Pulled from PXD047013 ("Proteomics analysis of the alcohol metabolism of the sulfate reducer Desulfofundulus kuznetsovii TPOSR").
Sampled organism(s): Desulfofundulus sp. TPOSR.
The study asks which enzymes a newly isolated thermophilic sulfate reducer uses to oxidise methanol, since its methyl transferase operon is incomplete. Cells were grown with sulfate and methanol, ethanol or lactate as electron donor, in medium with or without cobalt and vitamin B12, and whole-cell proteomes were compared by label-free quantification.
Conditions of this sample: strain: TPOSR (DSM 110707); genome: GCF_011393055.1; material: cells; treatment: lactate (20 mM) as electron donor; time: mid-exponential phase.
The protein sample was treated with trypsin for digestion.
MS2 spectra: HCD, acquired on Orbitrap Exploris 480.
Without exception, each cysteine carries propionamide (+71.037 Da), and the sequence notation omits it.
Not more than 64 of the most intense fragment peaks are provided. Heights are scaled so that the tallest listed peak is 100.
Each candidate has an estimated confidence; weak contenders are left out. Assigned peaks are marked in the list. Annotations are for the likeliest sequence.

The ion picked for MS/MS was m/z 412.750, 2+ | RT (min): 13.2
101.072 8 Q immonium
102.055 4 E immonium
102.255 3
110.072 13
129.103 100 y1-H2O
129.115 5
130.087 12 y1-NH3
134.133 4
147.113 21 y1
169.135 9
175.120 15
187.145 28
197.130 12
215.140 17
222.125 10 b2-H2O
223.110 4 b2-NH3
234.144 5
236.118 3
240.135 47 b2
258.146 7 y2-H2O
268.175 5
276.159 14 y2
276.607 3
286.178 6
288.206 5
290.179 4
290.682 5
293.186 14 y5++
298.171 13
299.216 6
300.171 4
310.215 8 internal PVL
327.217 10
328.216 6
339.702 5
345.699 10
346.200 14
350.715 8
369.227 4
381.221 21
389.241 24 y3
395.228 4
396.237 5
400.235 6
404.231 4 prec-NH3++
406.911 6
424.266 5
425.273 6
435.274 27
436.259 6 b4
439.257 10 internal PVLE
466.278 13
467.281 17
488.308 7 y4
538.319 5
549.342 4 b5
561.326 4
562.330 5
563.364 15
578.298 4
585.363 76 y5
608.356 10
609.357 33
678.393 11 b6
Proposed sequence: (-17.03)-QKPVLEK [0.99]
Calculated mass: 823.4804 Da
Cleavages seen: 5 of 6
Measured neutral mass: 823.485 Da